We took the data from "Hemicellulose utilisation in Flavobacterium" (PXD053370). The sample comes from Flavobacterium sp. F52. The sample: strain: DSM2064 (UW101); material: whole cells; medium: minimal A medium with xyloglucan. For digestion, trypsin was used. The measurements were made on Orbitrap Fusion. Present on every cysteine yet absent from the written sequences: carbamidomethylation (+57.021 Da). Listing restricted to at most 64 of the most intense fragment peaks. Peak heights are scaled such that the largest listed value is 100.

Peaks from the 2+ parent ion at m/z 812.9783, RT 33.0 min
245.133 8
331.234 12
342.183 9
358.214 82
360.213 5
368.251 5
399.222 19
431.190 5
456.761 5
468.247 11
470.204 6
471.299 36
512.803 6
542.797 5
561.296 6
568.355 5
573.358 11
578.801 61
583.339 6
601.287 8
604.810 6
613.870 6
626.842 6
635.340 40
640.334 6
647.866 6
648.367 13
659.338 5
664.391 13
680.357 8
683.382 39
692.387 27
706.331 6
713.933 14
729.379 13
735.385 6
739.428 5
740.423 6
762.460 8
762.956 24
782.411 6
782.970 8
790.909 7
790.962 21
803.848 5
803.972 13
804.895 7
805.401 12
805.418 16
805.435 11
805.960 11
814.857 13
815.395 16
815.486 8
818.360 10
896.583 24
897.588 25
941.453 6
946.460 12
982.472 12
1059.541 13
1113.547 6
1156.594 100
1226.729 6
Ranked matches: {"TPVTSDKPIILEAIK": "99%"}
Mods: none
Elemental formula: C74H129N17O23
Precursor error: -1.6 ppm
Explained intensity: 25%
Cleavages seen: 10 of 14
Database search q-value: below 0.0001
Residues whose order the peaks leave open: S5-D6, P8-I10, I14-K15
Fragment assignments:
  331.234 y3
  399.222 b4
  468.247 b5-18
  573.358 y5
  583.339 b11^2
  601.287 b6
  613.870 y11^2
  647.866 b12^2
  664.391 y12^2
  683.382 b13^2
  713.933 y13^2
  729.379 b7
  762.460 y14^2
  803.972 prec-18^2
  896.583 y8
  897.588 y8 13C
  1226.729 y11
Likely also present: MLIIPIKDGENIDR/2 at m/z 813.95, with b2 245.133, b3 358.214, b4 471.299, b5 568.355, y7 818.360, y8 946.460, y9 1059.541, y10 1156.594